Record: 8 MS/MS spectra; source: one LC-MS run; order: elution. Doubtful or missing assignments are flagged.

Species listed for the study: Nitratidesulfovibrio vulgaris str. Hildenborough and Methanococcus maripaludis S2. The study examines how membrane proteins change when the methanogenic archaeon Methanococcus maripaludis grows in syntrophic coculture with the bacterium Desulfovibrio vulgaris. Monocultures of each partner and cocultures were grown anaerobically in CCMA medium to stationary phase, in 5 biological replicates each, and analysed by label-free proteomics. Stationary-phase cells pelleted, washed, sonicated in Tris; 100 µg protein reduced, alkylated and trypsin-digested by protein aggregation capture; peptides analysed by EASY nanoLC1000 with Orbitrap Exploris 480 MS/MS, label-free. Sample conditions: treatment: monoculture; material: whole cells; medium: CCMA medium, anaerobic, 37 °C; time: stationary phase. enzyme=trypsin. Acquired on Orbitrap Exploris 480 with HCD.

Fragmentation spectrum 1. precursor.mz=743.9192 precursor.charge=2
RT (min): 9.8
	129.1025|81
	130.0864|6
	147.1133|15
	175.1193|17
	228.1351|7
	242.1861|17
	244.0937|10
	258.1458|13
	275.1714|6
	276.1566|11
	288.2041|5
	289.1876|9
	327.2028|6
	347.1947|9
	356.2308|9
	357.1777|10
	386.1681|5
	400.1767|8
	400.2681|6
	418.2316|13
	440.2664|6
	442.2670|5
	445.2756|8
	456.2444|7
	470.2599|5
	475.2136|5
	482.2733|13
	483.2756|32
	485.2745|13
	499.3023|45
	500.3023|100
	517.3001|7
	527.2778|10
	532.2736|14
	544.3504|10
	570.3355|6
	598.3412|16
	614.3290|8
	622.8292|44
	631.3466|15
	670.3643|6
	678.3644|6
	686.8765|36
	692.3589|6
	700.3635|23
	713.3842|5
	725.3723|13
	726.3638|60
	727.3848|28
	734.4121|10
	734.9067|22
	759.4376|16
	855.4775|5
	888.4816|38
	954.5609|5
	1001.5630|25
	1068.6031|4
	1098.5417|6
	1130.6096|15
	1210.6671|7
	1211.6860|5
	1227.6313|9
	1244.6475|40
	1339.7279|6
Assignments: 129.1025 -> y1-H2O+, 130.0864 -> y1-NH3+, 147.1133 -> y1+, 242.1861 -> b2+, 244.0937 -> internal-NE, 258.1458 -> y2-H2O+, 276.1566 -> y2+, 347.1947 -> y3+, 356.2308 -> b3+, 357.1777 -> internal-NEI, 386.1681 -> internal-NAAE, 418.2316 -> y4+, 485.2745 -> b4+, 532.2736 -> y5+, 570.3355 -> b10++, 622.8292 -> y11++, 631.3466 -> y6+, 670.3643 -> b12++, 678.3644 -> y12-NH3++, 686.8765 -> y12++, 734.4121 -> p-H2O++, 734.9067 -> p-NH3++, 759.4376 -> y7+, 888.4816 -> y8+, 954.5609 -> b8+, 1001.5630 -> y9+, 1068.6031 -> b9+, 1130.6096 -> y10+, 1210.6671 -> b11+, 1227.6313 -> y11-NH3+, 1244.6475 -> y11+, 1339.7279 -> b12+
Peptide call: IKNEIEKVNAAEK picked at isotope +1
Match probability: 50%
Alternatives: IKNELEKVNAAEK picked at isotope +1 (50%)
Mass alone cannot separate the I and L versions.

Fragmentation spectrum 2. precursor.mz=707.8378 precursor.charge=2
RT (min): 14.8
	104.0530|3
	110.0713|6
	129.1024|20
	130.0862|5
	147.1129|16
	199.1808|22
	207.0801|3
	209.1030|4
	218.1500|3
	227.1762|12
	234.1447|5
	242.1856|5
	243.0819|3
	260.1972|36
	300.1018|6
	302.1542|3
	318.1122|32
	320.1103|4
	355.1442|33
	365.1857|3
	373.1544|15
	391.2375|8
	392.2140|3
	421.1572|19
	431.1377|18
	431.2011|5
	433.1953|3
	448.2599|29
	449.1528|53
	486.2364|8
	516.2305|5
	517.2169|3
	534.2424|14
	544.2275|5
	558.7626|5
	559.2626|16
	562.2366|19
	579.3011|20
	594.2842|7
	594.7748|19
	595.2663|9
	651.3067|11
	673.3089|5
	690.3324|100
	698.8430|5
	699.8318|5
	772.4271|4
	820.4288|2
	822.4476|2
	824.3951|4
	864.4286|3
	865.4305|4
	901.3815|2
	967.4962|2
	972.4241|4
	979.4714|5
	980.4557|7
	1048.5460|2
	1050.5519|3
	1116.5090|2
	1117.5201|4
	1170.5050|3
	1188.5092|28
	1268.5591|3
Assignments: 129.1024 -> y1-H2O+, 130.0862 -> y1-NH3+, 147.1129 -> y1+, 199.1808 -> a2+, 218.1500 -> y2+, 227.1762 -> b2+, 392.2140 -> y4+, 651.3067 -> y13++, 698.8430 -> p-H2O++, 901.3815 -> y9+, 972.4241 -> y10+, 1170.5050 -> y12-H2O+, 1188.5092 -> y12+, 1268.5591 -> b13+
Peptide call: IISEAEASAESSAK with a sodium ion in place of a proton (+21.982 Da) (unlocalised)
Match probability: 90%
Alternatives: n/a

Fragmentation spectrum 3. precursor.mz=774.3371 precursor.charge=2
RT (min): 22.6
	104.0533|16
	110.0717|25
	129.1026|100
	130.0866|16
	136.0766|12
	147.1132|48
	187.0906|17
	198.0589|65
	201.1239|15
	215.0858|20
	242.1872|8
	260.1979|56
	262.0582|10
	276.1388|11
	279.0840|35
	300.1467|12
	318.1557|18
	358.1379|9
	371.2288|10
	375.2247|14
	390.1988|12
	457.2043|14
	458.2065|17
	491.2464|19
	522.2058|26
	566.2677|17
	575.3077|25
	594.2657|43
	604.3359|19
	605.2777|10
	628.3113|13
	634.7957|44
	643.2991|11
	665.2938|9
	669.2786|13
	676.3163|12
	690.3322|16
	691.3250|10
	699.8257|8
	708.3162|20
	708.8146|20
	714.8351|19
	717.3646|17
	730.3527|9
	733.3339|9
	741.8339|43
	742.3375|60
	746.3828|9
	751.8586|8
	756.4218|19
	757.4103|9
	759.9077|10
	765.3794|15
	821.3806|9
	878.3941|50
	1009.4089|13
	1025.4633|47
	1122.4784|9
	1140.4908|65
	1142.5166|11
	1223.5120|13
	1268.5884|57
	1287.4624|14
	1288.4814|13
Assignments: 104.0533 -> immonium M, 129.1026 -> y1-H2O+, 130.0866 -> y1-NH3+, 147.1132 -> y1+, 215.0858 -> b2-CH4SO+, 242.1872 -> y2-H2O+, 260.1979 -> y2+, 276.1388 -> internal-M[Oxidation]K, 279.0840 -> b2+, 375.2247 -> y3+, 458.2065 -> b4-CH4SO+, 522.2058 -> b4+, 575.3077 -> y5+, 605.2777 -> b5-CH4SO+, 634.7957 -> y11++, 669.2786 -> b5+, 676.3163 -> y12-CH4SO++, 690.3322 -> y6+, 708.3162 -> y12++, 708.8146 -> y12++ M+1, 741.8339 -> p-CH4SO++, 742.3375 -> p-CH4SO++ M+1, 821.3806 -> y7+, 878.3941 -> y8+, 1025.4633 -> y9+, 1122.4784 -> y10-H2O+, 1140.4908 -> y10+, 1268.5884 -> y11+, 1287.4624 -> b11+
Peptide call: MM[Oxidation]KDFGMDAEDLK picked at isotope +1
Match probability: 95%
Alternatives: n/a
Intensity explained: 62%
Bond coverage: 11 of 12

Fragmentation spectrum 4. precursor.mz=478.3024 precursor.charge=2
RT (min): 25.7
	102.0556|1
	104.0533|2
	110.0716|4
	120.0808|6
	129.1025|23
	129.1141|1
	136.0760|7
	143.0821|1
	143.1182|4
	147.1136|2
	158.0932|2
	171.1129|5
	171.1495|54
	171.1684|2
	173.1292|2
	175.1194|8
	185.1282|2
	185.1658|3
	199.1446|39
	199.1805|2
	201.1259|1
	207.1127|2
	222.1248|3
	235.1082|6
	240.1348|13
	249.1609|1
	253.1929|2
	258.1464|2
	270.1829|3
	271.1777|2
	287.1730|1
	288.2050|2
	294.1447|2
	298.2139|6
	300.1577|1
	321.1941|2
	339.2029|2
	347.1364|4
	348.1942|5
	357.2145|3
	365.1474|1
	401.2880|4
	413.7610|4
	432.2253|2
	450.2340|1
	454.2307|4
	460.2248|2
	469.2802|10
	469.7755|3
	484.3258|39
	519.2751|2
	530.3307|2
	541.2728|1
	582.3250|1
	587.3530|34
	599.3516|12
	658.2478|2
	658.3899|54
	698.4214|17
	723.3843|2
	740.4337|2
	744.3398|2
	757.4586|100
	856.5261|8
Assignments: 102.0556 -> immonium E, 129.1141 -> immonium R, 143.1182 -> internal-VA-CO, 158.0932 -> y1-NH3+, 171.1129 -> internal-VA, 171.1495 -> a2+, 175.1194 -> y1+, 199.1446 -> b2+, 270.1829 -> internal-VVA, 271.1777 -> y2-NH3+, 288.2050 -> y2+, 298.2139 -> b3+, 300.1577 -> internal-GEL, 401.2880 -> y3+, 530.3307 -> y4+, 587.3530 -> y5+, 658.3899 -> y6+, 740.4337 -> y7-NH3+, 757.4586 -> y7+, 856.5261 -> y8+
Peptide call: VVVAGELLR
Match probability: 99%
Alternatives: n/a
Intensity explained: 61%
Bond coverage: 8 of 8

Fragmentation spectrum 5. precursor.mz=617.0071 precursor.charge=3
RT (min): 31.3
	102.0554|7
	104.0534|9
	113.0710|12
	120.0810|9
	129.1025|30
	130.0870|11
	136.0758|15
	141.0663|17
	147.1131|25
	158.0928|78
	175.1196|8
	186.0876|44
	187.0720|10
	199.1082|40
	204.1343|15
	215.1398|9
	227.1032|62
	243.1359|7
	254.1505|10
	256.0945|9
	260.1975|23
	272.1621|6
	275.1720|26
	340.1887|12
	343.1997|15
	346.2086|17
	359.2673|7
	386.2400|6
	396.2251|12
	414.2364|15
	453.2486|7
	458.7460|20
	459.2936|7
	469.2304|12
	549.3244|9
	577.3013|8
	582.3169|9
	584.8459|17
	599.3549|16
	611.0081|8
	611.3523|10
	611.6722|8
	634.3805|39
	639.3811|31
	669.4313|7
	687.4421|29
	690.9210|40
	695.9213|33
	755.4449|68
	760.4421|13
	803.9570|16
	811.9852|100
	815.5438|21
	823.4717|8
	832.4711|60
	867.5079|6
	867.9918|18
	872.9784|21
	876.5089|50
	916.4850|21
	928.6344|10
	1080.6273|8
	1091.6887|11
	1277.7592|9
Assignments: 102.0554 -> immonium E, 129.1025 -> y1-H2O+, 130.0870 -> y1-NH3+, 136.0758 -> immonium Y, 147.1131 -> y1+, 158.0928 -> a2+, 186.0876 -> b2+, 254.1505 -> internal-GTI-H2O, 260.1975 -> y2+, 272.1621 -> internal-GTI, 359.2673 -> y3+, 611.0081 -> p-H2O+++, 639.3811 -> y12++, 669.4313 -> y7-H2O+, 687.4421 -> y7+, 695.9213 -> y13++, 760.4421 -> y14++, 803.9570 -> y15++, 815.5438 -> y8+, 823.4717 -> y16-H2O++, 832.4711 -> y16++, 867.9918 -> y17++, 928.6344 -> y9+, 1091.6887 -> y10+, 1277.7592 -> y12+
Peptide call: NAGSELGEYLKGGTIVIK
Match probability: 99%
Alternatives: n/a
Intensity explained: 40%
Bond coverage: 13 of 17

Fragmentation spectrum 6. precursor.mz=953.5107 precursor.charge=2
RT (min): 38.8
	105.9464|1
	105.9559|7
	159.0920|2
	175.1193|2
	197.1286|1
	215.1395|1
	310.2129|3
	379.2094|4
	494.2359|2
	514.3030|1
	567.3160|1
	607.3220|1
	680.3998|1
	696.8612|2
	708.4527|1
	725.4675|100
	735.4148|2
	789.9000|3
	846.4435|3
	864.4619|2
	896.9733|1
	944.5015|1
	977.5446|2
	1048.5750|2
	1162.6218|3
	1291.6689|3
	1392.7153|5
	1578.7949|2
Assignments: 159.0920 -> immonium W, 197.1286 -> b2-H2O+, 215.1395 -> b2+, 310.2129 -> b3-H2O+, 379.2094 -> y3+, 494.2359 -> y4+, 514.3030 -> b4+, 607.3220 -> y5+, 696.8612 -> y12++, 735.4148 -> y6+, 789.9000 -> y13++, 846.4435 -> y14++, 864.4619 -> y7+, 896.9733 -> y15++, 944.5015 -> p-H2O++, 977.5446 -> y8+, 1048.5750 -> y9+, 1162.6218 -> y10+, 1291.6689 -> y11+, 1392.7153 -> y12+, 1578.7949 -> y13+
Peptide call: LTLWTENAIEKIN[Deamidated]GRF
Match probability: 98%
Alternatives: n/a
Intensity explained: 29%
Bond coverage: 13 of 15

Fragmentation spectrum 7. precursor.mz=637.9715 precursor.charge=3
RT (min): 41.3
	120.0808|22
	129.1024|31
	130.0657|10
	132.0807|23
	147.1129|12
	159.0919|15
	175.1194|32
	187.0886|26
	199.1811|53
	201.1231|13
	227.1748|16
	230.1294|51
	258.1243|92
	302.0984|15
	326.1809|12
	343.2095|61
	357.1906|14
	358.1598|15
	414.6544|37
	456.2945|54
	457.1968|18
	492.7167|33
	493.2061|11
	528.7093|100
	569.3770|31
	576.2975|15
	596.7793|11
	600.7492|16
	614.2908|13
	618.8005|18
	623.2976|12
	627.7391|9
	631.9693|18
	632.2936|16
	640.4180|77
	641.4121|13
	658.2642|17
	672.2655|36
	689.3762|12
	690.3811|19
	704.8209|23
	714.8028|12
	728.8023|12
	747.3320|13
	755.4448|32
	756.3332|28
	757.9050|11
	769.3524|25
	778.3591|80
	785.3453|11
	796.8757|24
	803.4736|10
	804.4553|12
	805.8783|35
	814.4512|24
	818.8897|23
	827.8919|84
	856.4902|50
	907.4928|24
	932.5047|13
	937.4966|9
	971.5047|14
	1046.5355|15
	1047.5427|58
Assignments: 120.0808 -> immonium F, 159.0919 -> immonium W, 175.1194 -> y1+, 199.1811 -> internal-IL-CO, 227.1748 -> internal-IL, 230.1294 -> a2+, 258.1243 -> b2+, 326.1809 -> y3-NH3+, 343.2095 -> y3+, 357.1906 -> b3+, 456.2945 -> y4+, 569.3770 -> y5+, 614.2908 -> y16+++, 631.9693 -> p-H2O+++, 632.2936 -> p-NH3+++, 640.4180 -> y6+, 704.8209 -> y13++, 755.4448 -> y7+, 769.3524 -> y14-H2O++, 778.3591 -> y14++, 818.8897 -> y15-H2O++, 827.8919 -> y15++, 856.4902 -> y8+
Peptide call: AWVFGDNIDTDAILPAR and a calcium ion in place of two protons (+37.947 Da), position not fixed by the fragments
Match probability: 90%
Alternatives: n/a

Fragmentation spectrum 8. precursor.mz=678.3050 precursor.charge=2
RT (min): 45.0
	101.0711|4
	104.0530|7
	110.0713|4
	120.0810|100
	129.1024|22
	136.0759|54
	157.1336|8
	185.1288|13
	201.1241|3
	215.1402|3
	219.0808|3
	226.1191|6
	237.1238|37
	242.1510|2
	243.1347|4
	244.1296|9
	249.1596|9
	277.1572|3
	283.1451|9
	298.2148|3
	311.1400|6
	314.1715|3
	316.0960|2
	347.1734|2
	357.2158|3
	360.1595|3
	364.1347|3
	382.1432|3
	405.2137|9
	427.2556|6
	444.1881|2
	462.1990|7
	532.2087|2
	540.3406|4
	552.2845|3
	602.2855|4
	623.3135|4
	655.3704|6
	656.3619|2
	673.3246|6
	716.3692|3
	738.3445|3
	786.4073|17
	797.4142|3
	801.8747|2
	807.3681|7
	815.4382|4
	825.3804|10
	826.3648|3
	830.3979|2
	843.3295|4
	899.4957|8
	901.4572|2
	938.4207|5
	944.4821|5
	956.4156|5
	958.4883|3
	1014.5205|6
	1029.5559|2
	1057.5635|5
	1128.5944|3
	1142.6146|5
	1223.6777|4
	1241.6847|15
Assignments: 101.0711 -> immonium Q, 104.0530 -> immonium M, 120.0810 -> immonium F, 136.0759 -> immonium Y, 219.0808 -> internal-SM, 237.1238 -> y2+, 242.1510 -> internal-IQ, 249.1596 -> a2+, 277.1572 -> b2+, 283.1451 -> internal-YF-CO, 311.1400 -> internal-YF, 347.1734 -> internal-QFA, 364.1347 -> internal-SMY-H2O, 382.1432 -> internal-SMY, 405.2137 -> b3+, 462.1990 -> internal-QFAD, 552.2845 -> b4+, 623.3135 -> b5+, 738.3445 -> b6+, 807.3681 -> b7-H2O+, 825.3804 -> b7+, 938.4207 -> b8-H2O+, 956.4156 -> b8+
Peptide call: YIQFADSMYFA
Match probability: 99%
Alternatives: n/a
Intensity explained: 58%
Bond coverage: 8 of 10